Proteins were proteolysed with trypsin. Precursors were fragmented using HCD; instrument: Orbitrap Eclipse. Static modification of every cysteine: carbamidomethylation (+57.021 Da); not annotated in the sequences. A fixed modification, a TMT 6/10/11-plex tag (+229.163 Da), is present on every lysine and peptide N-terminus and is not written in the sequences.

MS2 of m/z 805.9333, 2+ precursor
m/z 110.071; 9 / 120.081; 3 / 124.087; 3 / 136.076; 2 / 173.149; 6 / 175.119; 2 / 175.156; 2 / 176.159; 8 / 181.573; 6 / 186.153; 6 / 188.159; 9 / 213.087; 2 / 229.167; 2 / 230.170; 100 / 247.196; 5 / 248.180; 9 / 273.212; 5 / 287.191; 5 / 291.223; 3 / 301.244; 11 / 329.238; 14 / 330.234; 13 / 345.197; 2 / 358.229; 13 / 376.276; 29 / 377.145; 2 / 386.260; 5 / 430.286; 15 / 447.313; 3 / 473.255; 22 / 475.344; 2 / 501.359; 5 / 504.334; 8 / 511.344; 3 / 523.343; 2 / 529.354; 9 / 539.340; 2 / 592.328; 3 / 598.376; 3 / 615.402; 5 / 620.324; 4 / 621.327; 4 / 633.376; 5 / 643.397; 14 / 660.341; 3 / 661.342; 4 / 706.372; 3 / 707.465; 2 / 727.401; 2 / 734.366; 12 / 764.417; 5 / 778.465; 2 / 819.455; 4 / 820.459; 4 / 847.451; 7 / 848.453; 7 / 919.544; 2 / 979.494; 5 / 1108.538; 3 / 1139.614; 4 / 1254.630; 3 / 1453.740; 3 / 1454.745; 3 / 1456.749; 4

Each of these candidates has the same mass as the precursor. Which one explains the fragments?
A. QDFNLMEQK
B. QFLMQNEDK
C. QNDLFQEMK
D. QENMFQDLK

Option A: QDFNLMEQK. Matching b and y ions: 9 for A, 2 for B, 5 for C and 2 for D.

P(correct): 99%
Assigned peaks:
120.081  imm(F)
230.170  tag ion
330.234  a1
358.229  b1
376.276  y1
377.145  internal-DFN
473.255  b2
504.334  y2
592.328  a3
620.324  b3
633.376  y3
706.372  a4
734.366  b4
764.417  y4
819.455  a5
820.459  a5 M+1
847.451  b5
848.453  b5 M+1